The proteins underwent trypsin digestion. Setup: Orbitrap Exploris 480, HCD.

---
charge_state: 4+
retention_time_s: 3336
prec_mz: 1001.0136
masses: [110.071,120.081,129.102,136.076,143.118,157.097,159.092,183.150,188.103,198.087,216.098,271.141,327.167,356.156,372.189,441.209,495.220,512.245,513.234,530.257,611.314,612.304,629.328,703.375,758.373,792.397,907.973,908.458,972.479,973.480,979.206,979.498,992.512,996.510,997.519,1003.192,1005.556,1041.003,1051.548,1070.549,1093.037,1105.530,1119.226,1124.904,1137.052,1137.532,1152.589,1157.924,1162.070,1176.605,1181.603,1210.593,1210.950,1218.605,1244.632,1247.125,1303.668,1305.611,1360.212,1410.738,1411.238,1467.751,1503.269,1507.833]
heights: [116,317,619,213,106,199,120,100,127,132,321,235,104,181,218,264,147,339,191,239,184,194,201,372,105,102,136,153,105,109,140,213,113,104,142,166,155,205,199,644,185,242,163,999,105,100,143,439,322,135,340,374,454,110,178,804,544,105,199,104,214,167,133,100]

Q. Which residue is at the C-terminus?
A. The residue is arginine (R).

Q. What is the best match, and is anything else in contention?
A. GVNTSAVYGFANTLLGILEHERPTHIAACFDTSAPTAR (confidence 90%)

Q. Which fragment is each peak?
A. 703.375 is y7+ | 972.479 is y18++ | 1041.003 is y19++ | 1105.530 is y20++ | 1162.070 is y21++ | 1218.605 is y22++ | 1247.125 is y23++ | 1303.668 is y24++ | 1360.212 is y25++ | 1410.738 is y26++ | 1467.751 is y27++ | 1503.269 is y28++ | 1051.548 is y29+++ | 1070.549 is y30+++ | 1124.904 is y31+++ | 1157.924 is y32+++ | 1181.603 is y33+++ | 157.097 is b2+ | 271.141 is b3+ | 372.189 is b4+ | 530.257 is b6+ | 629.328 is b7+ | 792.397 is b8+ | 441.209 is b5-H2O+ | 512.245 is b6-H2O+ | 513.234 is b6-NH3+ | 611.314 is b7-H2O+ | 612.304 is b7-NH3+ | 129.102 is a2+ | 996.510 is prec-H2O++++ | 188.103 is int(NT-CO) | 198.087 is int(NT-H2O) | 216.098 is int(NT) | 110.071 is H immonium | 120.081 is F immonium | 136.076 is Y immonium | 1411.238 is y26++ isotope